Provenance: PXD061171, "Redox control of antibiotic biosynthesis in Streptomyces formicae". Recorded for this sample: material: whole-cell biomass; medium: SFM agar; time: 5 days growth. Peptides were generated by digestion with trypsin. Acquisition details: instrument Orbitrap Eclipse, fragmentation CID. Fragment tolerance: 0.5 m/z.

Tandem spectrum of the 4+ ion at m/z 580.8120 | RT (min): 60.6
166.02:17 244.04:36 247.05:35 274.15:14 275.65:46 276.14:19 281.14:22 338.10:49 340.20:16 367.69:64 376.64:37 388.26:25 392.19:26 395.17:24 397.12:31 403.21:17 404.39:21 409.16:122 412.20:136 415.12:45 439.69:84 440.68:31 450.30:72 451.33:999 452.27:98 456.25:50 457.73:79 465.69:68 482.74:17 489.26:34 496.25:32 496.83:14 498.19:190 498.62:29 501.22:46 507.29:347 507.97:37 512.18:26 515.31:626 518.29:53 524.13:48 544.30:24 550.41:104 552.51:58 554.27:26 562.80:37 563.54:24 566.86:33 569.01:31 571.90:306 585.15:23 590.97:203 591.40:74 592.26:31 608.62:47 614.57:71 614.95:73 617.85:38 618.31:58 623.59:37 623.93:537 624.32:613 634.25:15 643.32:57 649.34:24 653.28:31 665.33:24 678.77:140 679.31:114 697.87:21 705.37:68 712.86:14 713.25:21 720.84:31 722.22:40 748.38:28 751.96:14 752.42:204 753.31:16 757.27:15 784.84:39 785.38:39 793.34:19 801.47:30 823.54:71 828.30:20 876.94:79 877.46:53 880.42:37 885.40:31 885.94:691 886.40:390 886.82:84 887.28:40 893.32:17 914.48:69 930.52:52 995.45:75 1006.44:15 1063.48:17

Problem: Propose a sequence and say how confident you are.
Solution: (+304.21)-SAESQALDHLPDSDVK(+304.21)
ID confidence: 0.99
Lower-ranked matches: none

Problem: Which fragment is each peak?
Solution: b1 392.19, b6++ 439.69, y1 451.33, y1 13C 452.27, y2 550.41, b10++ 678.77, b4 679.31, y4 752.42, y4 13C 753.31, b14++ 885.94

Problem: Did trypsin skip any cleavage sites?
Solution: No site was missed.

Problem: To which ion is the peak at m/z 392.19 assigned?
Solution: The ion at m/z 392.19 is b1, corresponding to the first residue (S), charge 1+.

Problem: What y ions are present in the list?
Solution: y1, y2 and y4.

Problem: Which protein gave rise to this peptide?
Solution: RNA polymerase sigma factor (KY5_5342, A0A291QEY1), residues 189 to 204; the same sequence is also encoded elsewhere (other genes: 1).